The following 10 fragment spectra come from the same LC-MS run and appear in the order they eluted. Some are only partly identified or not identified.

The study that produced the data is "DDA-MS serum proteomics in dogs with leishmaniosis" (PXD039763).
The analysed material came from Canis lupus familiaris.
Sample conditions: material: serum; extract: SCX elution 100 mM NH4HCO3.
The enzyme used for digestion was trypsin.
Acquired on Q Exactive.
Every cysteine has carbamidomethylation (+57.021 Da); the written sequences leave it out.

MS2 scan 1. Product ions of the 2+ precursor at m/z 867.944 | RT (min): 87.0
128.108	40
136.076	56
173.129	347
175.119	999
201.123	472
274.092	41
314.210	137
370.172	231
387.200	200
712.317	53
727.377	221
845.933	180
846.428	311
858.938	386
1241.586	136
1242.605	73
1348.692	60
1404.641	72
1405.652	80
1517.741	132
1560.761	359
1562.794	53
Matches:
1) TVIYSSSNRPSGVPDR: fairly high
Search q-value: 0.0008 | Precursor neutral mass: 1733.873 Da
Labelled peaks: 136.076 (immonium Y) | 173.129 (a2+) | 175.119 (y1+) | 201.123 (b2+) | 314.210 (b3+) | 370.172 (y3-NH3+) | 387.200 (y3+) | 727.377 (y7+) | 858.938 (precursor-H2O++) | 1241.586 (y12-NH3+) | 1348.692 (b13+) | 1404.641 (y13-NH3+) | 1405.652 (y13-NH3+ 13C) | 1517.741 (y14-NH3+) | 1560.761 (b15+)

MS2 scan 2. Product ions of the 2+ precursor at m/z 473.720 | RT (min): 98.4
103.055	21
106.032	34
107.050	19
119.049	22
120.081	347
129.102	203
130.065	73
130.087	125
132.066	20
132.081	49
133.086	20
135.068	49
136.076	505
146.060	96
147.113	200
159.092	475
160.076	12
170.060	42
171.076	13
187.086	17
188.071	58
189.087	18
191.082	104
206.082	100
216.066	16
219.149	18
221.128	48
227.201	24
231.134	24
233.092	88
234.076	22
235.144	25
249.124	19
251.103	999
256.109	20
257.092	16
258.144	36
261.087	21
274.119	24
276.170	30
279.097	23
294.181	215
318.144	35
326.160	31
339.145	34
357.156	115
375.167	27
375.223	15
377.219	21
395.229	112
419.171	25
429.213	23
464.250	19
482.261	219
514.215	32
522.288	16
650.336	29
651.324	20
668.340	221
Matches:
1) DYWSTFK: fairly high
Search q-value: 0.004 | Precursor neutral mass: 945.425 Da
Labelled peaks: 120.081 (immonium F) | 129.102 (y1-H2O+) | 130.087 (y1-NH3+) | 136.076 (immonium Y) | 147.113 (y1+) | 159.092 (immonium W) | 171.076 (internal ST-H2O) | 189.087 (internal ST) | 221.128 (internal TF-CO) | 249.124 (internal TF) | 251.103 (a2+) | 256.109 (internal WS-H2O) | 261.087 (b2-H2O+) | 274.119 (internal WS) | 276.170 (y2-H2O+) | 279.097 (b2+) | 294.181 (y2+) | 326.160 (y5-NH3++) | 357.156 (internal WST-H2O) | 375.167 (internal WST) | 377.219 (y3-H2O+) | 395.229 (y3+) | 464.250 (y4-H2O+) | 482.261 (y4+) | 650.336 (y5-H2O+) | 668.340 (y5+)

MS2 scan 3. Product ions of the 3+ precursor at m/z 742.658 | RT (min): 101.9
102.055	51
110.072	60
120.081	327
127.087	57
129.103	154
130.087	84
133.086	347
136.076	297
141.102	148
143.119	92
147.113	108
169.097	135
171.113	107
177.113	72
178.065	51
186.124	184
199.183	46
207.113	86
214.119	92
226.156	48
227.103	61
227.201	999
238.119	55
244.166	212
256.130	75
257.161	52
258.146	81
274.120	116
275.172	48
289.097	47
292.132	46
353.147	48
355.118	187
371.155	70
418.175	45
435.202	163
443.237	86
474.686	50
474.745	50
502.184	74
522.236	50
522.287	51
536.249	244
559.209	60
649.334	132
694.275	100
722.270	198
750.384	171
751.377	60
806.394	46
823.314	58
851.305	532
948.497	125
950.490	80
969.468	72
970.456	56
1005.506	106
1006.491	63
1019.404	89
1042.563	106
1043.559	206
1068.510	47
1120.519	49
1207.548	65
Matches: unidentified
Precursor neutral mass: 2224.952 Da

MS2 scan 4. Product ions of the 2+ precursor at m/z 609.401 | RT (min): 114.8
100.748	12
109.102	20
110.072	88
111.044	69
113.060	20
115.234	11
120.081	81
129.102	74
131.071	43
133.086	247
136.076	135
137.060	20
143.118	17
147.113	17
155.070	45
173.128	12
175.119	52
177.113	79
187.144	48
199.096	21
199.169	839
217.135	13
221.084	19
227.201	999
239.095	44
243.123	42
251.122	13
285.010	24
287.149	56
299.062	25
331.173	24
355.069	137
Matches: no reliable match
Precursor neutral mass: 1216.787 Da

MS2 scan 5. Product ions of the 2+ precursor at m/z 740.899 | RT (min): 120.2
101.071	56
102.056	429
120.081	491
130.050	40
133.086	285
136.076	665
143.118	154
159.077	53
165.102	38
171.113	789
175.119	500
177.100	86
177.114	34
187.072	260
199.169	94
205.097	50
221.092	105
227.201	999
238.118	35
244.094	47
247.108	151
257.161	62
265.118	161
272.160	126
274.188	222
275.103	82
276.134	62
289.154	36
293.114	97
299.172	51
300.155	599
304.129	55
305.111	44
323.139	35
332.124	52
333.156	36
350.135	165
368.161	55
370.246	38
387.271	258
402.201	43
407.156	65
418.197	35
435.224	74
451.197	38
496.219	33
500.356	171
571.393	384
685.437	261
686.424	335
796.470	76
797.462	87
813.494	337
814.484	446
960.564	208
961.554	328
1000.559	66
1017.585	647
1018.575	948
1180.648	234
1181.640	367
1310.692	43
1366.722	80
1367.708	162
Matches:
1) LGEYGFQNALLVR at M+1: fairly high
Precursor neutral mass: 1479.783 Da (M+1 peak)
Labelled peaks: 101.071 (immonium Q) | 102.056 (immonium E) | 120.081 (immonium F) | 136.076 (immonium Y) | 143.118 (a2+) | 159.077 (internal GE-CO) | 171.113 (b2+) | 175.119 (y1+) | 187.072 (internal GE) | 205.097 (internal GF) | 221.092 (internal YG) | 257.161 (y2-NH3+) | 265.118 (internal EY-CO) | 272.160 (a3+) | 274.188 (y2+) | 275.103 (internal EY-H2O) | 276.134 (internal FQ) | 293.114 (internal EY) | 299.172 (internal NAL) | 300.155 (b3+) | 332.124 (internal GEY-H2O) | 333.156 (internal GFQ) | 350.135 (internal GEY) | 368.161 (internal YGF) | 370.246 (y3-NH3+) | 387.271 (y3+) | 407.156 (internal GEYG) | 496.219 (internal YGFQ) | 500.356 (y4+) | 571.393 (y5+) | 685.437 (y6+) | 796.470 (y7-NH3+) | 813.494 (y7+) | 960.564 (y8+) | 1000.559 (y9-NH3+) | 1017.585 (y9+) | 1180.648 (y10+) | 1366.722 (y12+)

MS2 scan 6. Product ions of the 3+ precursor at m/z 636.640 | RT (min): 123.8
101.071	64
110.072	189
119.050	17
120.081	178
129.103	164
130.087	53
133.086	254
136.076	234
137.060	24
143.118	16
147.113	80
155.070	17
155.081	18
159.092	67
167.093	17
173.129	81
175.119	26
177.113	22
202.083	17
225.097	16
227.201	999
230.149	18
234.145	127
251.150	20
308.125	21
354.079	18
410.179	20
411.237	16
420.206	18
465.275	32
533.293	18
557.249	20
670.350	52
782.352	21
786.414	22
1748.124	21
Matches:
1) ANSHFATAFYQHLADSK: fairly high
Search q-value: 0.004 | Precursor neutral mass: 1906.898 Da
Labelled peaks: 101.071 (immonium Q) | 110.072 (immonium H) | 120.081 (immonium F) | 129.103 (y1-H2O+) | 130.087 (y1-NH3+) | 136.076 (immonium Y) | 147.113 (y1+) | 234.145 (y2+) | 410.179 (b4+) | 420.206 (y4+) | 533.293 (y5+) | 557.249 (b5+) | 670.350 (y6+) | 782.352 (b8-H2O+)

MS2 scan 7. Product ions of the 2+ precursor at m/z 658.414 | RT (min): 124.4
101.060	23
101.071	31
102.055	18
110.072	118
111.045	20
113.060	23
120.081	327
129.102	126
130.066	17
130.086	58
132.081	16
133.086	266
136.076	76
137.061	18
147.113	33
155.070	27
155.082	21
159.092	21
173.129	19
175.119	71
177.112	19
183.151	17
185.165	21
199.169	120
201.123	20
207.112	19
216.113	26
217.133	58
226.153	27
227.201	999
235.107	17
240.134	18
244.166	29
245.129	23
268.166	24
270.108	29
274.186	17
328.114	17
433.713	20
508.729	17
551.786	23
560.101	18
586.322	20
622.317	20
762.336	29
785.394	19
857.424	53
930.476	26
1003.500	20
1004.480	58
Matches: unidentified
Precursor neutral mass: 1314.813 Da

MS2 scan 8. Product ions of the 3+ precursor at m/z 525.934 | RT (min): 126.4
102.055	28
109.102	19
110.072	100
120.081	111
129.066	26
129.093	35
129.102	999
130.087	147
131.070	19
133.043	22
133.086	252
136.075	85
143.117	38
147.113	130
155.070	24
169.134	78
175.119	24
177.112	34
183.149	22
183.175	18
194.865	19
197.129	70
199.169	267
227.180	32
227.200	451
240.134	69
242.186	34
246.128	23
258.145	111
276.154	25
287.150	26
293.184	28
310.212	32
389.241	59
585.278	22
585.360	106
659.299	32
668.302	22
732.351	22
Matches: no reliable match
Precursor neutral mass: 1574.780 Da

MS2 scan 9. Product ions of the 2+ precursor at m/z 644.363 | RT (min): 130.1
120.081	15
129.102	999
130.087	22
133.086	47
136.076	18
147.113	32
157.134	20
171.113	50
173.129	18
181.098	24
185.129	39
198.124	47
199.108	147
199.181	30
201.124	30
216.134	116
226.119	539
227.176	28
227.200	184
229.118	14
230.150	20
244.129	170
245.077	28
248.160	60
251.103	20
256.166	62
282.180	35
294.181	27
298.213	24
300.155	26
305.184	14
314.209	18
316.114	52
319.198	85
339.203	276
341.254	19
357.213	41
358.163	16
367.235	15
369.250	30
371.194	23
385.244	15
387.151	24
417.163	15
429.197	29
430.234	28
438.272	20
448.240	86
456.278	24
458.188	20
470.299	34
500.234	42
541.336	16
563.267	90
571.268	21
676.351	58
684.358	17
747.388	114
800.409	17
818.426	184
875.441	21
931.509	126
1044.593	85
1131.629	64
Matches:
1) KDLISLDTSPAK: medium
Precursor neutral mass: 1286.711 Da
Labelled peaks: 129.102 (y1-H2O+) | 130.087 (y1-NH3+) | 147.113 (y1+) | 201.124 (y2-NH3+) | 216.134 (a2+) | 226.119 (b2-H2O+) | 244.129 (b2+) | 314.209 (internal LIS) | 339.203 (b3-H2O+) | 357.213 (b3+) | 470.299 (b4+) | 800.409 (y8-H2O+) | 818.426 (y8+) | 931.509 (y9+) | 1044.593 (y10+)

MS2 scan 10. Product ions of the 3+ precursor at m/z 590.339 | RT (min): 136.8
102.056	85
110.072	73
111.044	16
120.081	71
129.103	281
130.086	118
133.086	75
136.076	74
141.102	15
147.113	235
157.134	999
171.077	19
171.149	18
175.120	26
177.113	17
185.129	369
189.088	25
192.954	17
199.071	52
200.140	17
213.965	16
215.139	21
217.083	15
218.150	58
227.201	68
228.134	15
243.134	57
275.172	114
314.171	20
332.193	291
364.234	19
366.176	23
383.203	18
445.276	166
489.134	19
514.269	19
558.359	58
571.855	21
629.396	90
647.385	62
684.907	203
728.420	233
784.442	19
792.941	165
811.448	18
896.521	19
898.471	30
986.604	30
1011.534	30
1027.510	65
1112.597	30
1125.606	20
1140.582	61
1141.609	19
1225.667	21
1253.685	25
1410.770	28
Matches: no reliable match
Precursor neutral mass: 1767.995 Da